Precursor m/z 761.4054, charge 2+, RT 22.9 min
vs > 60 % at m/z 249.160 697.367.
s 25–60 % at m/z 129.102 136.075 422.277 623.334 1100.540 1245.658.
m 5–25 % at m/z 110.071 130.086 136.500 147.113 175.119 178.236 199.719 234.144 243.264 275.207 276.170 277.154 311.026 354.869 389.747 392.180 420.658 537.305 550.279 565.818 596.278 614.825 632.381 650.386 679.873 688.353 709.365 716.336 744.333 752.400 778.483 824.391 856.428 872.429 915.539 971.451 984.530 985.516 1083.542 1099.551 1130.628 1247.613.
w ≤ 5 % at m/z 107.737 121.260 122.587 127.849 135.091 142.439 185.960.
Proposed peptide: YIDGSAHKIDFKK
Confidence: secure, 99%
Lower-ranked matches: none close
Modifications: none; Bond coverage: 10 of 12; Source protein: RagB/SusD family nutrient uptake outer membrane protein (CUB97_06185, A0A2M8M9H4); Protein positions: 367-379; Protein's organism: Prevotella intermedia
Peak assignments:
147.113 → y1
275.207 → y2
422.277 → y3
537.305 → y4
650.386 → y5
778.483 → y6
389.747 → y6^2+
915.539 → y7
1130.628 → y10
565.818 → y10^2+
1245.658 → y11
623.334 → y11^2+
679.873 → y12^2+
277.154 → b2
392.180 → b3
744.333 → b7
872.429 → b8
985.516 → b9
1100.540 → b10
1247.613 → b11
688.353 → b12^2+
129.102 → y1-H2O
130.086 → y1-NH3
632.381 → y5-H2O
614.825 → y11-NH3^2+
249.160 → a2
716.336 → a7
752.400 → precursor-H2O^2+
276.170 → internal-FK
110.071 → imm H
136.075 → imm Y

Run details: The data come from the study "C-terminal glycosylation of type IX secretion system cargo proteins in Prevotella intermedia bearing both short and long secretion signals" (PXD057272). The biological material was derived from Prevotella intermedia ATCC 25611 = DSM 20706. Sample details: strain: ATCC 25611; medium: brain-heart infusion and tryptic soy broth with hemin, vitamin K and cysteine; time: 24 h growth. The proteins had been digested by trypsin. MS/MS acquired on Orbitrap Fusion Lumos.